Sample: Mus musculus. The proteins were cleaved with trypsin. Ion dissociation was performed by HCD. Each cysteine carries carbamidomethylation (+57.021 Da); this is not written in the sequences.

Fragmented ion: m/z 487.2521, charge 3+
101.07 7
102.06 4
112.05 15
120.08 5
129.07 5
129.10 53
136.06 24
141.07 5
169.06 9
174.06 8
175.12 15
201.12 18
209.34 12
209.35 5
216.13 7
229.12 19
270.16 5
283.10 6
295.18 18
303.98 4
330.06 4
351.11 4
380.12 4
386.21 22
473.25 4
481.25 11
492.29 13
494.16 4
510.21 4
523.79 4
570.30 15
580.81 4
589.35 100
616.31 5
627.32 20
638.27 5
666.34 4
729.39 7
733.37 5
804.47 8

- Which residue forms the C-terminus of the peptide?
  That is arginine (R).

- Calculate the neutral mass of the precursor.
  Subtract 1.00728 from the m/z and multiply the result by 3: 1458.734 Da.

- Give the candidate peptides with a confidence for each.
  QGNNNQSKPGFLR
Confidence: 99%

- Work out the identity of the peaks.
  101.07: a1, 120.08: imm. F, 169.06: b2-NH3, 175.12: y1, 216.13: int SK, 283.10: b3-NH3, 295.18: y5++, 481.25: prec-H2O+++, 492.29: y4, 510.21: b5-H2O, 523.79: y9++, 580.81: y10++, 589.35: y5, 638.27: b6-H2O, 666.34: y12++, 804.47: y7

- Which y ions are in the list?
  y1, y4, y5, y7, y9, y10 and y12.

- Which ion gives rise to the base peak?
  The peak at m/z 589.35 comes from y5, that is, the last 5 residues (PGFLR), charge 1+.

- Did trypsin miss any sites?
  It has none.